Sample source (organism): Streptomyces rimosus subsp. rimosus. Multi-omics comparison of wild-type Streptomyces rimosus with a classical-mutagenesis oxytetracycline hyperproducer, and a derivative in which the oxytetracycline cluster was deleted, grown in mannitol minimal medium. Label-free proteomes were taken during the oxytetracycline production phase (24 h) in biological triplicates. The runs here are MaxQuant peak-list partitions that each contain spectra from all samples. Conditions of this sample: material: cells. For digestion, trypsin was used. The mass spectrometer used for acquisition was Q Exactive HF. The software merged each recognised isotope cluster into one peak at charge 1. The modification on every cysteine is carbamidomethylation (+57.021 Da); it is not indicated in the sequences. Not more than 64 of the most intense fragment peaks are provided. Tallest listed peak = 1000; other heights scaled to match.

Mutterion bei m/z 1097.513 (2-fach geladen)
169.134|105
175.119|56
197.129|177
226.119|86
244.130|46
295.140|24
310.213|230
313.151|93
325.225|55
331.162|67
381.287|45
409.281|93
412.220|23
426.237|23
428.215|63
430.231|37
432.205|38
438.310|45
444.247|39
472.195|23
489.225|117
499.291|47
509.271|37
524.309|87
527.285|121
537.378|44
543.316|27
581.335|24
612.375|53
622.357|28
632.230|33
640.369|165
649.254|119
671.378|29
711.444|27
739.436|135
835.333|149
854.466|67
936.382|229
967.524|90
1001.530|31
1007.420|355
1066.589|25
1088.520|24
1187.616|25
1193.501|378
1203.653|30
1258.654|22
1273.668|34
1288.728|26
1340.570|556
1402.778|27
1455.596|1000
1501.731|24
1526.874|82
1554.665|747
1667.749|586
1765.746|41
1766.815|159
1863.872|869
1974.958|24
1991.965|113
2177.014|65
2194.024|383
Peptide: SDKPVLVDFWATWCGPCR (confidence 99%)
Modified residues: only the fixed ones | Elemental formula: C99H144N26O27S2 | Intensity explained: 90% | Backbone bonds with an ion: 15 of 17 | Protein: Thioredoxin (trxA2, A0ABY3Z3H4) | Protein's organism: Streptomyces rimosus | Order not shown by the fragments: S1-D2, P16-C17
Ion assignments:
169.134	PV-CO internal
175.119	y1+
197.129	PV internal
244.130	DK internal
310.213	PVL internal
313.151	b3-H2O+
325.225	KPV internal
331.162	b3+
409.281	PVLV internal
428.215	b4+
432.205	y3+
438.310	KPVL internal
472.195	y4-NH3+
489.225	y4+
499.291	a5+
509.271	b5-H2O+
524.309	PVLVD internal
527.285	b5+
612.375	a6+
622.357	b6-H2O+
632.230	y5-NH3+
640.369	b6+
649.254	y5+
671.378	PVLVDF internal
711.444	a7+
739.436	b7+
835.333	y6+
854.466	b8+
936.382	y7+
1001.530	b9+
1007.420	y8+
1088.520	precursor-H2O++
1187.616	b10+
1193.501	y9+
1258.654	b11+
1340.570	y10+
1455.596	y11+
1554.665	y12+
1667.749	y13+
1766.815	y14+
1863.872	y15+
1991.965	y16+
2194.024	precursor+